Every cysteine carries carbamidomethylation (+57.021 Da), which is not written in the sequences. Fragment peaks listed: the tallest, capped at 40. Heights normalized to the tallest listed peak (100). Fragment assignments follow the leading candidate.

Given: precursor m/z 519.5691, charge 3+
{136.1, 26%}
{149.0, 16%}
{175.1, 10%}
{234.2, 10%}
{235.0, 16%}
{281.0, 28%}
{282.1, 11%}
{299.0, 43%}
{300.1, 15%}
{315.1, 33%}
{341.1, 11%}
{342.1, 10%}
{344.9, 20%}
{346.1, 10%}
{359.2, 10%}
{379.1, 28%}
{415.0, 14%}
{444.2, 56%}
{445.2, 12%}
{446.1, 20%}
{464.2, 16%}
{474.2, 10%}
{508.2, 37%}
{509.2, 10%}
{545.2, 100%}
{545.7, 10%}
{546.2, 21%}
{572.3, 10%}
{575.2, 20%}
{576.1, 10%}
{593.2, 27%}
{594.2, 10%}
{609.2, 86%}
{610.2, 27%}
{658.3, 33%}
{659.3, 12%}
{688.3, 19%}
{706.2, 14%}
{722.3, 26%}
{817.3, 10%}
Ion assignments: y1 = 175.1 | b2 = 235.0 | y3 = 379.1 | b4-H2O = 446.1 | b4 = 464.2 | y4 = 508.2 | y4+i = 509.2 | b5-H2O = 575.2 | b5 = 593.2 | b5+i = 594.2 | y5 = 609.2 | y5+i = 610.2 | b6-H2O = 688.3 | b6 = 706.2 | y6 = 722.3 | b7-H2O = 817.3
Candidate: SM[+15.9949]QTELEITEGM[+15.9949]R
Posterior probability: 99%
Modifications: oxidation on M2 and oxidation on M12
Molecular formula: C61H105N17O26S2
Error: -0.2 ppm
Bond coverage: 9 of 12
Precursor neutral mass: 1555.685 Da
Order not shown by the fragments: S1-M2, Q3-T4, G11-M12

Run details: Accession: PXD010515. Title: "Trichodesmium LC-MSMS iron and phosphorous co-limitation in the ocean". The specimen is from Trichodesmium erythraeum IMS101. Conditions of this sample: strain: IMS101. For digestion, trypsin was used. The peptides were measured on Orbitrap Fusion. Fragment tolerance: 0.5 m/z.